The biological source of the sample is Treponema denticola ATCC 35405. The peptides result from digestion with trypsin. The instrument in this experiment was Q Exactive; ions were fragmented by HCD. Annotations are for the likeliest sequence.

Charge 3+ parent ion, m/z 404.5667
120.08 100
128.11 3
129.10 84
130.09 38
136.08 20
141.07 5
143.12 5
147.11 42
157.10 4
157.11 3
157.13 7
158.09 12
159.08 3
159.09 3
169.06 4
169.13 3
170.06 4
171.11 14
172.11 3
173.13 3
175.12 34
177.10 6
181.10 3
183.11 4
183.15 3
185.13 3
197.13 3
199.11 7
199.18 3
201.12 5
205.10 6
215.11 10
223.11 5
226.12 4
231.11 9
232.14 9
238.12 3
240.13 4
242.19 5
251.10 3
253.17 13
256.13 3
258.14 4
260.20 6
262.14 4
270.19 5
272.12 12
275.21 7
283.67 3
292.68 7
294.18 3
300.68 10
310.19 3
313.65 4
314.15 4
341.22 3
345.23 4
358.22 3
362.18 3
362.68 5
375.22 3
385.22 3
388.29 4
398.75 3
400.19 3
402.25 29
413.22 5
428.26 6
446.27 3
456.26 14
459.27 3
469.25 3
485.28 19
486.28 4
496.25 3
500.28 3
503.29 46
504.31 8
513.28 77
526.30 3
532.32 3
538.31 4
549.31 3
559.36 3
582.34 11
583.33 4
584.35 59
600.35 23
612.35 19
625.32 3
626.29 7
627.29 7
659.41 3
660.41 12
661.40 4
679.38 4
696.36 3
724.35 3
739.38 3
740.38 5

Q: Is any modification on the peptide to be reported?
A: No reportable modification.

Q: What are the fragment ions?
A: 157.11 is y1-H2O, 158.09 is y1-NH3, 175.12 is y1, 215.11 is y2-NH3, 232.14 is y2, 238.12 is PTG-H2O internal, 253.17 is b2-NH3, 256.13 is PTG internal, 270.19 is b2, 300.68 is y6^2, 310.19 is b3-NH3, 345.23 is y3, 385.22 is y4-NH3, 400.19 is RGEG internal, 402.25 is y4, 428.26 is a4, 456.26 is b4, 485.28 is y5-H2O, 496.25 is b5-NH3, 503.29 is y5, 513.28 is b5, 582.34 is y6-H2O, 584.35 is a6, 600.35 is y6, 612.35 is b6

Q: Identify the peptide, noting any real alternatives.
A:
* IRGEGVPTGIGR, probability 99%

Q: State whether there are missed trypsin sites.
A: The count is 1, after R2.